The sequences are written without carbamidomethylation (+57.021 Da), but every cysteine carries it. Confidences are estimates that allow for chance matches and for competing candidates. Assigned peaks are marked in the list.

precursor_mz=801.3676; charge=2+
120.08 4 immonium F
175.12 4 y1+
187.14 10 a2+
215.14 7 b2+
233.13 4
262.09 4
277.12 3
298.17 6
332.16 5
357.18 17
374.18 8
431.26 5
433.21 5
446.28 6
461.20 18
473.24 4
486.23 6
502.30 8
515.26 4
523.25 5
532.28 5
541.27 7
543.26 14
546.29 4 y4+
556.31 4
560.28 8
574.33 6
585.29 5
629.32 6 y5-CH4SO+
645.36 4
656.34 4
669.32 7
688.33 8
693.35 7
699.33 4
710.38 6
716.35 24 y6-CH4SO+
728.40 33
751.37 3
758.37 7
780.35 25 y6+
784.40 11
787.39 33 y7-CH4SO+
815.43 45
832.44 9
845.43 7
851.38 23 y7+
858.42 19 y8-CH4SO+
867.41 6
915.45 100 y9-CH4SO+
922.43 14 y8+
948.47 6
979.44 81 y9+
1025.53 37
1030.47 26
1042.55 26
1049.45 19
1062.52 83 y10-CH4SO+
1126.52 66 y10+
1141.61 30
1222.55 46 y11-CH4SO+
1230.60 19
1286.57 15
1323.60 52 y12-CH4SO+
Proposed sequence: TITCFGAASM[Oxidation]QGWR (very high, 99%)
Mods: oxidation on M10; Chemical formula: C68H104N20O21S2; Calculated mass: 1600.7126 Da; Error: +5.0 ppm; Share of listed intensity explained: 55%; Bonds covered: 8 of 13; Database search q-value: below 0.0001; Measured neutral mass: 1600.721 Da
Probable co-eluting peptide: SPFEVQVSPEAGVQK (2+), giving 332.16 is b3+ | 431.26 is y4+ | 461.20 is b4+ | 502.30 is y5+ | 688.33 is b6+ | 728.40 is y7+ | 815.43 is y8+ | 1042.55 is y10+

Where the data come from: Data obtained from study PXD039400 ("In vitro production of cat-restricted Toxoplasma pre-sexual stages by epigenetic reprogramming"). Species in the dataset: Homo sapiens and Toxoplasma gondii RH. Recorded for this sample: strain: RH AP2XII-1 mAID / AP2XI-2 mAID; material: infected human foreskin fibroblast cells; genotype: AP2XII-1 and AP2XI-2 conditional double knockdown (auxin-inducible degron); treatment: indole-3-acetic acid (AP2 depletion); time: 48 h; medium: DMEM with 10% fetal bovine serum. Protease used: trypsin. Run on Q Exactive HF.